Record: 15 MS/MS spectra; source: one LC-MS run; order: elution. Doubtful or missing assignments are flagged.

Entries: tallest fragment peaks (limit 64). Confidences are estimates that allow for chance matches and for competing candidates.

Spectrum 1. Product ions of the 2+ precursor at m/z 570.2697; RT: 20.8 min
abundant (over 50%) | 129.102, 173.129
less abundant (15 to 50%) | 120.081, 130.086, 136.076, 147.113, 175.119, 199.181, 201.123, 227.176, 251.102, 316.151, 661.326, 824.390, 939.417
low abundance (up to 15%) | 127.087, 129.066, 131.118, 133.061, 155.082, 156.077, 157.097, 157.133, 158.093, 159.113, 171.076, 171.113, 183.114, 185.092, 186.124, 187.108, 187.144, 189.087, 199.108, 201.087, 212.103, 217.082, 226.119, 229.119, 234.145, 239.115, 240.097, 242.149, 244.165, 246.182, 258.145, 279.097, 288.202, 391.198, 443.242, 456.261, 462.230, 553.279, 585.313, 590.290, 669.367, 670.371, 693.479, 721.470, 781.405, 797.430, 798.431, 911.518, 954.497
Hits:
- SLDYAQASER, probability 99%
Molecular formula: C47H74N14O19
Monoisotopic mass: 1138.5255 Da
Error: -0.5 ppm
Bonds covered: 7 of 9
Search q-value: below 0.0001
Protein match: Regulator of microtubule dynamics protein 3 (Rmdn3, Q3UJU9)
Peak identities: 175.119 -> y1+, 391.198 -> y3+, 462.230 -> y4+, 590.290 -> y5+, 661.326 -> y6+, 824.390 -> y7+, 939.417 -> y8+, 201.123 -> b2+, 316.151 -> b3+, 158.093 -> y1-NH3+, 183.114 -> b2-H2O+, 173.129 -> a2+, 189.087 -> SE-CO internal, 217.082 -> SE internal, 229.119 -> LD internal, 251.102 -> DY-CO internal, 279.097 -> DY internal, 136.076 -> imm Y

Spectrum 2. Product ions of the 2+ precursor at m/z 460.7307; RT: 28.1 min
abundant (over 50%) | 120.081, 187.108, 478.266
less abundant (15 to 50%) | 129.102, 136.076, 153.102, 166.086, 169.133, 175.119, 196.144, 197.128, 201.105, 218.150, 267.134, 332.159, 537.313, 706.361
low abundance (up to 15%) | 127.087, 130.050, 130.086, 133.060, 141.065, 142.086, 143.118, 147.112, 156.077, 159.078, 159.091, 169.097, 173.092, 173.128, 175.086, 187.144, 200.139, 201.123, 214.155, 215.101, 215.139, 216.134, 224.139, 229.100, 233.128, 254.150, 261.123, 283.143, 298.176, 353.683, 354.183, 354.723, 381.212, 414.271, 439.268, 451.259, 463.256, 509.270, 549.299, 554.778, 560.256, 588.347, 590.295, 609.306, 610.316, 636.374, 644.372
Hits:
- DVPMPYAK, probability 99%
Molecular formula: C42H65N9O12S
Monoisotopic mass: 919.4473 Da
Error: -0.5 ppm
Bonds covered: 6 of 7
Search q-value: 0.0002
Protein match: Pyruvate dehydrogenase E1 component subunit beta, mitochondrial (Pdhb, Q9D051)
Peak identities: 147.112 -> y1+, 218.150 -> y2+, 381.212 -> y3+, 478.266 -> y4+, 609.306 -> y5+, 706.361 -> y6+, 353.683 -> y6++, 215.101 -> b2+, 129.102 -> y1-H2O+, 130.086 -> y1-NH3+, 200.139 -> y2-H2O+, 201.123 -> y2-NH3+, 187.108 -> a2+, 332.159 -> PYA internal, 560.256 -> PMPYA internal, 136.076 -> imm Y

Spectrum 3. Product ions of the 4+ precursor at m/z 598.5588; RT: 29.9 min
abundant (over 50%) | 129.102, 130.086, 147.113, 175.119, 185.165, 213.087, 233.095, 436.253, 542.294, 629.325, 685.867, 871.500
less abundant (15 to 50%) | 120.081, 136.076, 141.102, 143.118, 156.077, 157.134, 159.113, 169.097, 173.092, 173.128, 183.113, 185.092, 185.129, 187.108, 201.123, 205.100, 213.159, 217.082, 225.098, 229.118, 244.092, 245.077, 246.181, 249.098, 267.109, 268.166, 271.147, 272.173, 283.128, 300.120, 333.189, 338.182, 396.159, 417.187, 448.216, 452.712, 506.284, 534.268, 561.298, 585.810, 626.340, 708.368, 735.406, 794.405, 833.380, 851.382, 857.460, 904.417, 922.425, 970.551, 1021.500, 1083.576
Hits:
- EHPAVSETAVISSPDPSRGEVVK, probability 99%
Molecular formula: C102H167N29O37
Monoisotopic mass: 2390.2078 Da
Error: -0.7 ppm
Bonds covered: 12 of 22
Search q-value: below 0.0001
Protein match: Acyl-coenzyme A synthetase ACSM2, mitochondrial (Acsm2, Q8K0L3)
Peak identities: 147.113 -> y1+, 246.181 -> y2+, 173.128 -> y3++, 871.500 -> y8+, 436.253 -> y8++, 1083.576 -> y10+, 542.294 -> y10++, 585.810 -> y11++, 629.325 -> y12++, 685.867 -> y13++, 735.406 -> y14++, 267.109 -> b2+, 534.268 -> b5+, 851.382 -> b8+, 922.425 -> b9+, 1021.500 -> b10+, 129.102 -> y1-H2O+, 130.086 -> y1-NH3+, 249.098 -> b2-H2O+, 417.187 -> b4-H2O+, 833.380 -> b8-H2O+, 904.417 -> b9-H2O+, 452.712 -> b9-H2O++, 141.102 -> PA-CO internal, 159.113 -> VS-CO internal, 169.097 -> PA internal, 173.092 -> TA internal, 183.113 -> IS-H2O internal, 185.092 -> SP internal, 185.165 -> VI-CO internal, 187.108 -> VS internal, 201.123 -> IS internal, 213.087 -> PD internal, 213.159 -> VI internal, 217.082 -> SE internal, 229.118 -> EV internal, 268.166 -> PAV internal, 300.120 -> SPD internal

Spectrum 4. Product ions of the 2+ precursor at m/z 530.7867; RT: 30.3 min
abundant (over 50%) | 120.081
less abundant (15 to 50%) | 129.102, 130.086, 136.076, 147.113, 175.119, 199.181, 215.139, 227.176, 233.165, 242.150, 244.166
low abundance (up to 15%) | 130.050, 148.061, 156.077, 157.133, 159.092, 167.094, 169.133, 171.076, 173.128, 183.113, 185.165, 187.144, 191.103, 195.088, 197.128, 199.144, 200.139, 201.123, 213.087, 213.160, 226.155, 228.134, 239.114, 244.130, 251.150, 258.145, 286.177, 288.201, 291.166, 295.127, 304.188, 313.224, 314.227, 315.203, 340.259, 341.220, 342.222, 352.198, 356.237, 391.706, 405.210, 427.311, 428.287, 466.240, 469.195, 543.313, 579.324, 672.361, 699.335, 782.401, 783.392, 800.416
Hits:
- FLQEN[+0.9840]LAPK, probability 99%
Molecular formula: C49H77N11O15
Monoisotopic mass: 1059.5601 Da
Error: -1.1 ppm
Bonds covered: 7 of 8
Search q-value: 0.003
Protein match: Isovaleryl-CoA dehydrogenase, mitochondrial (Ivd, Q9JHI5)
Peak identities: 147.113 -> y1+, 244.166 -> y2+, 315.203 -> y3+, 428.287 -> y4+, 543.313 -> y5+, 672.361 -> y6+, 800.416 -> y7+, 129.102 -> y1-H2O+, 130.086 -> y1-NH3+, 226.155 -> y2-H2O+, 782.401 -> y7-H2O+, 783.392 -> y7-NH3+, 391.706 -> y7-H2O++, 233.165 -> a2+, 120.081 -> imm F

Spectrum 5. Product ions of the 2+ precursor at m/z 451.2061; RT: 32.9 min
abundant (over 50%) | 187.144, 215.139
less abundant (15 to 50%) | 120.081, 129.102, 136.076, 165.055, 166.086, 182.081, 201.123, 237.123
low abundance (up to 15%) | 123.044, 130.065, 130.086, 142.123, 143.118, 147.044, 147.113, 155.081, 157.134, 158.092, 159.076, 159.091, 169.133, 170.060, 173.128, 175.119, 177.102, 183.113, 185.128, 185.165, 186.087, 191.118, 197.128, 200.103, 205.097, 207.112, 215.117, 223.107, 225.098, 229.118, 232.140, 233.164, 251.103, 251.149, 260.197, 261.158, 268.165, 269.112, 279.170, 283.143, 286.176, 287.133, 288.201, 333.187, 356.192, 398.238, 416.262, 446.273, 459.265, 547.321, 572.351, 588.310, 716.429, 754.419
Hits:
- TGQAAGFSY, probability 25%
Peak identities: 182.081 -> y1+, 269.112 -> y2+, 159.076 -> b2+, 287.133 -> b3+, 251.103 -> y2-H2O+, 200.103 -> AAG internal, 120.081 -> imm F, 136.076 -> imm Y

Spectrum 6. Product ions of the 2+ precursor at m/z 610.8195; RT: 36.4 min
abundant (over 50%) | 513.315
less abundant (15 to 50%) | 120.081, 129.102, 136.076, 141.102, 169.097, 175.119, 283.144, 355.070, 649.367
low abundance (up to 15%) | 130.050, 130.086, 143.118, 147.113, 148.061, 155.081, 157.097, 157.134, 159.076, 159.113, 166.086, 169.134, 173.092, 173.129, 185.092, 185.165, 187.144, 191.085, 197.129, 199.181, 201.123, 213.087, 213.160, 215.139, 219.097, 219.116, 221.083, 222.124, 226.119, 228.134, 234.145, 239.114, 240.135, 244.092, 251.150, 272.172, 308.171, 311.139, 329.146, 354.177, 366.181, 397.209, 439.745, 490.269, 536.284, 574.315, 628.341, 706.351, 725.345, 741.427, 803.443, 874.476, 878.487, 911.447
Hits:
- GIHVEIPGAQAE, probability 90%
Molecular formula: C53H85N15O18
Monoisotopic mass: 1219.6197 Da
Error: +3.9 ppm
Bonds covered: 7 of 11
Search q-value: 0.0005
Peak identities: 148.061 -> y1+, 219.097 -> y2+, 308.171 -> b3+, 536.284 -> b5+, 649.367 -> b6+, 803.443 -> b8+, 874.476 -> b9+, 130.050 -> y1-H2O+, 329.146 -> y3-H2O+, 143.118 -> a2+

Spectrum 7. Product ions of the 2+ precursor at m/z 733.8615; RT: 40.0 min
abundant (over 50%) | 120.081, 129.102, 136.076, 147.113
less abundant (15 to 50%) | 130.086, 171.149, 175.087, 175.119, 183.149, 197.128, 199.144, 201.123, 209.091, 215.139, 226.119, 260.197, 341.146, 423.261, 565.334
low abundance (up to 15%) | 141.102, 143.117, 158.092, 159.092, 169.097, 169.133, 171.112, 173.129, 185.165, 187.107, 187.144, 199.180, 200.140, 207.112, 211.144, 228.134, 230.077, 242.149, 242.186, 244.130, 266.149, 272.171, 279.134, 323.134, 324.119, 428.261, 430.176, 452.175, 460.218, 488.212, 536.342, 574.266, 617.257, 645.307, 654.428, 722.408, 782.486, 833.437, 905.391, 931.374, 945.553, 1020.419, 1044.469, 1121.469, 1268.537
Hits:
- KN[-17.0265]DFEQGELYLK, probability 75%
Peak identities: 147.113 -> y1+, 260.197 -> y2+, 423.261 -> y3+, 536.342 -> y4+, 722.408 -> y6+, 226.119 -> b2+, 341.146 -> b3+, 488.212 -> b4+, 617.257 -> b5+, 931.374 -> b8+, 1044.469 -> b9+, 129.102 -> y1-H2O+, 130.086 -> y1-NH3+, 242.186 -> y2-H2O+, 833.437 -> y7-NH3+, 209.091 -> b2-NH3+, 323.134 -> b3-H2O+, 324.119 -> b3-NH3+, 460.218 -> a4+, 120.081 -> imm F, 136.076 -> imm Y

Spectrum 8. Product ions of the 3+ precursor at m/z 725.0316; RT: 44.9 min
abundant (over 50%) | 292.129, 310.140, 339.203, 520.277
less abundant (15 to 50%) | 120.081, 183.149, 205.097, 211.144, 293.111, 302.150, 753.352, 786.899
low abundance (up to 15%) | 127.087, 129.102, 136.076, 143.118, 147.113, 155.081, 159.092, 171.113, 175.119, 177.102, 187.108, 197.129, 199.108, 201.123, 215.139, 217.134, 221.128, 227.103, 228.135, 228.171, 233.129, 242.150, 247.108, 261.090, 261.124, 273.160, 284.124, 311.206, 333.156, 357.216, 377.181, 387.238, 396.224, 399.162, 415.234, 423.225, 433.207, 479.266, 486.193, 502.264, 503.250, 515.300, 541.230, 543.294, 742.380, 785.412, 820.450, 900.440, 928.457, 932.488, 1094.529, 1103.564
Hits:
- FGLGPEPPRQPPFPGLSHGDA, probability 90%
Molecular formula: C100H145N27O28
Monoisotopic mass: 2172.0752 Da
Error: -1.0 ppm
Bonds covered: 7 of 20
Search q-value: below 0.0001
Protein match: Acyl-coenzyme A diphosphatase NUDT19 (Nudt19, P11930)
Peak identities: 399.162 -> y4+, 486.193 -> y5+, 753.352 -> y8+, 377.181 -> y8++, 1094.529 -> y11+, 786.899 -> y15++, 928.457 -> y18++, 205.097 -> b2+, 177.102 -> a2+, 120.081 -> imm F

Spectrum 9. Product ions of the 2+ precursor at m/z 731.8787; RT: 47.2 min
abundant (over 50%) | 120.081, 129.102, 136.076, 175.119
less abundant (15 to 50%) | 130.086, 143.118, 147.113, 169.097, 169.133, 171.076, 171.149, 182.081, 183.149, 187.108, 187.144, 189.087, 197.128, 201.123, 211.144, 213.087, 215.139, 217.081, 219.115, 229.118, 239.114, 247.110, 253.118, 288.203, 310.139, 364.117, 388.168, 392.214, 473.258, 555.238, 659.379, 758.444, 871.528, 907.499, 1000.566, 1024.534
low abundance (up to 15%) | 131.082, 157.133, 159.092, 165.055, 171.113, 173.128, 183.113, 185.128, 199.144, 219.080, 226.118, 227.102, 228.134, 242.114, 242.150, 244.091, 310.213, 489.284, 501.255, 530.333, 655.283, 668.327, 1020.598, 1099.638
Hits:
- SEM[+15.9949]VELVELEIR, probability 99%
Molecular formula: C62H107N15O23S
Monoisotopic mass: 1461.7385 Da
Error: +3.0 ppm
Bonds covered: 9 of 11
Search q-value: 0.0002
Protein match: Elongation factor Tu, mitochondrial (Tufm, Q8BFR5)
Peak identities: 175.119 -> y1+, 288.203 -> y2+, 530.333 -> y4+, 659.379 -> y5+, 758.444 -> y6+, 871.528 -> y7+, 1000.566 -> y8+, 1099.638 -> y9+, 217.081 -> b2+, 364.117 -> b3+, 189.087 -> a2+

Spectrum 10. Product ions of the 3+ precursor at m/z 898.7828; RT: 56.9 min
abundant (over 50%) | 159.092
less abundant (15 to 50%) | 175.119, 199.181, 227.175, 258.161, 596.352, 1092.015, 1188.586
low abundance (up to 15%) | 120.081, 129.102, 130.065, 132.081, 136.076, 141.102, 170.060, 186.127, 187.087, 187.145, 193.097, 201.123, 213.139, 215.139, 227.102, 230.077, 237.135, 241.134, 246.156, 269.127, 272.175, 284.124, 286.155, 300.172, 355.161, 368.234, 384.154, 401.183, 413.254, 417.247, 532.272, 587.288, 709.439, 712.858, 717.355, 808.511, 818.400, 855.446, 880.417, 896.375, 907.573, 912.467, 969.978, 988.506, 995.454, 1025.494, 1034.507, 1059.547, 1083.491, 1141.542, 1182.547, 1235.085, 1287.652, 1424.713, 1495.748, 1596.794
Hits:
- ILWVDEN[+0.9840]NLTAHVEAGITGQDLER, probability 90%
- ILWVDENN[+0.9840]LTAHVEAGITGQDLER, probability 5%
Too few site-determining ions to place the modification firmly.
Molecular formula: C117H184N32O41
Monoisotopic mass: 2693.3297 Da
Error: -1.2 ppm
Bonds covered: 19 of 23
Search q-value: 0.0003
Protein match: Alkyldihydroxyacetonephosphate synthase, peroxisomal (Agps, Q8C0I1)
Peak identities, taking the likeliest candidate: 175.119 -> y1+, 417.247 -> y3+, 532.272 -> y4+, 717.355 -> y6+, 818.400 -> y7+, 988.506 -> y9+, 1059.547 -> y10+, 1188.586 -> y11+, 1287.652 -> y12+, 1424.713 -> y13+, 712.858 -> y13++, 1495.748 -> y14+, 1596.794 -> y15+, 855.446 -> y16++, 912.467 -> y17++, 969.978 -> y18++, 1034.507 -> y19++, 1092.015 -> y20++, 1141.542 -> y21++, 227.175 -> b2+, 413.254 -> b3+, 286.155 -> y2-H2O+, 1025.494 -> y19-H2O++, 1083.491 -> y20-NH3++, 199.181 -> a2+, 187.145 -> LT-CO internal, 215.139 -> LT internal, 230.077 -> N[+0.9840]N internal, 237.135 -> HV internal, 272.175 -> LW-CO internal, 300.172 -> LW internal, 401.183 -> WVD internal, 159.092 -> imm W

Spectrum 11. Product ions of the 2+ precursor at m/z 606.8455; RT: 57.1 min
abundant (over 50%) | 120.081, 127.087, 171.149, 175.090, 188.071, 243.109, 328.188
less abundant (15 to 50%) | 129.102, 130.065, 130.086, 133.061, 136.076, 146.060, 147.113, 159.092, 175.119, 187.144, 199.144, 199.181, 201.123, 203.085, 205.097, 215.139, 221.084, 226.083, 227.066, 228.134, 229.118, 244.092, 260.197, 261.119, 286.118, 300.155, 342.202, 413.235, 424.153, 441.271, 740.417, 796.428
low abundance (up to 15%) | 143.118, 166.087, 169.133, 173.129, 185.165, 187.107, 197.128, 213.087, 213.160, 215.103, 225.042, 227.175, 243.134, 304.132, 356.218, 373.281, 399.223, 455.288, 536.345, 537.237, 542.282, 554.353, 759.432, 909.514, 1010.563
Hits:
- VVELLADIVQN, probability 99%
Molecular formula: C54H93N13O18
Monoisotopic mass: 1211.6762 Da
Error: +0.2 ppm
Bonds covered: 7 of 10
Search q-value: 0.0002
Protein match: Cytochrome b-c1 complex subunit 1, mitochondrial (Uqcrc1, Q9CZ13)
Peak identities: 133.061 -> y1+, 261.119 -> y2+, 199.144 -> b2+, 328.188 -> b3+, 441.271 -> b4+, 554.353 -> b5+, 740.417 -> b7+, 243.109 -> y2-H2O+, 244.092 -> y2-NH3+, 536.345 -> b5-H2O+, 171.149 -> a2+, 300.155 -> LAD internal, 342.202 -> VEL internal, 356.218 -> ELL internal, 399.223 -> ADIV internal, 455.288 -> VELL internal

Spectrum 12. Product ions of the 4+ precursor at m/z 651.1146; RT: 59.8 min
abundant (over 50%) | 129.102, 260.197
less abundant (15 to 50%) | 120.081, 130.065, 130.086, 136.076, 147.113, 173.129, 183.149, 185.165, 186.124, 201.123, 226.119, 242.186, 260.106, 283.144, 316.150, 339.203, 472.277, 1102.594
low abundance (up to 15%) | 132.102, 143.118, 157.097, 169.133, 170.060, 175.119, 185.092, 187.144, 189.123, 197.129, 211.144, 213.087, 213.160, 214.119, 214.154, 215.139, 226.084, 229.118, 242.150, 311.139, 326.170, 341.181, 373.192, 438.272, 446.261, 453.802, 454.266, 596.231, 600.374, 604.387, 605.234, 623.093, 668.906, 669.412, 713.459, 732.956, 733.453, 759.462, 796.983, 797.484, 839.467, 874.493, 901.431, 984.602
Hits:
- LPQLVEMIADHQIETGLLKPDLK, probability 90%
Molecular formula: C117H197N29O35S
Monoisotopic mass: 2600.4248 Da
Error: +1.7 ppm
Bonds covered: 9 of 22
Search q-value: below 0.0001
Protein match: Electrogenic sodium bicarbonate cotransporter 1 (Slc4a4, O88343)
Peak identities: 147.113 -> y1+, 260.197 -> y2+, 472.277 -> y4+, 600.374 -> y5+, 713.459 -> y6+, 984.602 -> y9+, 839.467 -> y15++, 211.144 -> b2+, 339.203 -> b3+, 129.102 -> y1-H2O+, 130.086 -> y1-NH3+, 242.186 -> y2-H2O+, 454.266 -> y4-H2O+, 183.149 -> a2+, 326.170 -> PDL internal, 341.181 -> KPD internal, 438.272 -> PQLV internal

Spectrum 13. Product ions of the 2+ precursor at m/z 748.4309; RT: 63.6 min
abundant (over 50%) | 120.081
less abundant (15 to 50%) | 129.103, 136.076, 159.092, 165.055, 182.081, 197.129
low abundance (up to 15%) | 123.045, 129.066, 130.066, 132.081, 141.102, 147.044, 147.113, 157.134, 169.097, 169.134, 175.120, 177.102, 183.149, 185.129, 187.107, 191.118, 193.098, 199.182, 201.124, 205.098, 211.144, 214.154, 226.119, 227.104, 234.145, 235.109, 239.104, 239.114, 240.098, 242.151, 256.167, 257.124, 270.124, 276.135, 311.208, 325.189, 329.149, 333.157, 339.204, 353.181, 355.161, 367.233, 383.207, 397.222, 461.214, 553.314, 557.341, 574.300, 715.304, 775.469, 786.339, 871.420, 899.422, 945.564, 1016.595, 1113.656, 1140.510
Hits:
- [+26.0157]-LGWPAGITLDLVSK, probability 75%
Peak identities: 147.113 -> y1+, 234.145 -> y2+, 945.564 -> y9+, 1016.595 -> y10+, 1113.656 -> y11+, 197.129 -> b2+, 383.207 -> b3+, 129.103 -> y1-H2O+, 169.134 -> a2+, 159.092 -> imm W

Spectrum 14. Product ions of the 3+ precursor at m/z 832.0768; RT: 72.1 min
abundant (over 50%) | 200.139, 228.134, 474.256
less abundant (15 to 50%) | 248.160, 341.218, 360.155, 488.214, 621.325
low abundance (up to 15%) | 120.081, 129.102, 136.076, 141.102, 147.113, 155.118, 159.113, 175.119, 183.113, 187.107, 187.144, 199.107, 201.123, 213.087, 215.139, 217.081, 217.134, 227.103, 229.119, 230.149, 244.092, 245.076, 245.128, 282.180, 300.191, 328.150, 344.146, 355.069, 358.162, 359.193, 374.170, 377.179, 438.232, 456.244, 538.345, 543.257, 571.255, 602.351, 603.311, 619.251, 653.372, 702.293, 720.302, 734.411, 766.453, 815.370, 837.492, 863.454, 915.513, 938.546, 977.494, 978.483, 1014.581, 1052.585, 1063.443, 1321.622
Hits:
- NIIPFDQMTIDDLN[+0.9840]EIFPETK, probability 90%
- NIIPFDQMTIDDLNEIFPETK as its M+1 isotope, probability 5%
Deamidation and a 13C precursor both add about 1 Da.
Molecular formula: C112H172N24O38S
Monoisotopic mass: 2493.1985 Da
Error: +4.0 ppm
Bonds covered: 10 of 20
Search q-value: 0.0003
Protein match: ATP synthase peripheral stalk subunit d, mitochondrial (Atp5pd, Q9DCX2)
Peak identities, taking the likeliest candidate: 147.113 -> y1+, 248.160 -> y2+, 474.256 -> y4+, 621.325 -> y5+, 734.411 -> y6+, 863.454 -> y7+, 978.483 -> y8+, 1321.622 -> y11+, 228.134 -> b2+, 341.218 -> b3+, 129.102 -> y1-H2O+, 230.149 -> y2-H2O+, 359.193 -> y3-H2O+, 456.244 -> y4-H2O+, 229.119 -> y4-NH3++, 603.311 -> y5-H2O+, 200.139 -> a2+, 187.144 -> TI-CO internal, 199.107 -> PE-CO internal, 215.139 -> TI internal, 217.081 -> N[+0.9840]E-CO internal, 217.134 -> PF-CO internal, 227.103 -> PE internal, 244.092 -> DQ internal, 245.076 -> N[+0.9840]E internal, 245.128 -> PF internal, 328.150 -> PET internal, 344.146 -> IDD internal, 358.162 -> LN[+0.9840]E internal, 360.155 -> PFD internal, 374.170 -> FPE internal, 488.214 -> PFDQ internal, 619.251 -> PFDQM internal, 720.302 -> PFDQMT internal, 120.081 -> imm F

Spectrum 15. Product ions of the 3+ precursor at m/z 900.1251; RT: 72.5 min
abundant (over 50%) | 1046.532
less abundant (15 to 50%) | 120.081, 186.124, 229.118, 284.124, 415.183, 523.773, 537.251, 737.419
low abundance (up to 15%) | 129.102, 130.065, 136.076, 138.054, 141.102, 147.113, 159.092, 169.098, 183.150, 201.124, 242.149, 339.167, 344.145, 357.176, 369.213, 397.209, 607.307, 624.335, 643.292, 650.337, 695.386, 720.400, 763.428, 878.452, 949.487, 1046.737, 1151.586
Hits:
- QLDPLGILDADLDSSVPADIISSTDK, probability 90%
Molecular formula: C116H192N28O45
Monoisotopic mass: 2697.3596 Da
Error: -2.3 ppm
Bonds covered: 12 of 25
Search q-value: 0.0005
Protein match: 2-oxoglutarate dehydrogenase complex component E1 (Ogdh, Q60597)
Peak identities: 147.113 -> y1+, 537.251 -> y5+, 650.337 -> y6+, 763.428 -> y7+, 878.452 -> y8+, 949.487 -> y9+, 1046.532 -> y10+, 523.773 -> y10++, 242.149 -> b2+, 357.176 -> b3+, 624.335 -> b6+, 737.419 -> b7+, 1151.586 -> b11+, 129.102 -> y1-H2O+, 339.167 -> b3-H2O+, 607.307 -> b6-NH3+, 720.400 -> b7-NH3+, 141.102 -> PA-CO internal, 169.098 -> PA internal, 201.124 -> IS internal, 229.118 -> LD internal, 284.124 -> PAD internal, 344.145 -> DLD internal, 397.209 -> PADI internal, 415.183 -> LDAD internal

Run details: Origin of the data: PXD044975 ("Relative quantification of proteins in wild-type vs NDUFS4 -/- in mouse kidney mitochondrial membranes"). This sample is of Mus musculus origin. The study examines how loss of complex I subunit NDUFS4, in a mouse model of Leigh syndrome, affects complex I structure, assembly and function. This dataset gives label-free relative quantification of proteins in kidney mitochondrial membranes from wild-type and ndufs4 knockout littermates, with repeated injections of one sample per genotype. Experimental condition: material: kidney mitochondrial membranes; genotype: wild type; health: healthy; time: age 4-5 weeks. Proteolysis: trypsin. The measurements used Q Exactive HF as the mass spectrometer and HCD for fragmentation.